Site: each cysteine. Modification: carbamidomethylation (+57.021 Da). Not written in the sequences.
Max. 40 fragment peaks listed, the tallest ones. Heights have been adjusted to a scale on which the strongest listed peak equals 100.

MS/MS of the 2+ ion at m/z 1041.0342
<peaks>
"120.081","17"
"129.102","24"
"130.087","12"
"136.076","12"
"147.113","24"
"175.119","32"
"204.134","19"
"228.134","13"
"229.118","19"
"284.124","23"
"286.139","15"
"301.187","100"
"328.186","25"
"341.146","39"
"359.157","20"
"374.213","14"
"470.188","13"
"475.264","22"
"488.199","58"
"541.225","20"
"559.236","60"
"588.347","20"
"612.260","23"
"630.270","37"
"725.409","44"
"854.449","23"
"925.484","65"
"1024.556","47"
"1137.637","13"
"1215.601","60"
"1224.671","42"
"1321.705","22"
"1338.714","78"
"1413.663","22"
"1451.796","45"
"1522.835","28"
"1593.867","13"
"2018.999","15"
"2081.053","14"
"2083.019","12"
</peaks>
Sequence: [+27.9949]-VSSGEAALNSLVAEHLTAQR
ID confidence: 0.90
Error: -0.5 ppm
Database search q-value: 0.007
Residues whose order the peaks leave open: V1-G4, A18-Q19
Explained peaks: y1 (175.12); internal-LN (228.13); b3-H2O (284.12); b4-H2O (341.15); b4 (359.16); y3 (374.21); b5-H2O (470.19); y4 (475.26); b5 (488.20); b6-H2O (541.23); b6 (559.24); y5 (588.35); b7-H2O (612.26); b7 (630.27); y6 (725.41); y7 (854.45); y8 (925.48); y9 (1024.56); y10 (1137.64); y11 (1224.67); y12 (1338.71); y13 (1451.80); y14 (1522.84); y15 (1593.87); parent (2081.05)

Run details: Organisms in this study: Spodoptera frugiperda and Trichoplusia ni. Experimental condition: strain: Sf21; material: cells; extract: tryptic peptides, high pH reversed-phase prefractionated; method: MaxQuant Andromeda peak list, HCD FTMS. For digestion, trypsin was used. Peaks come from MaxQuant's processed lists, in which most multiply charged fragments are given as 1+.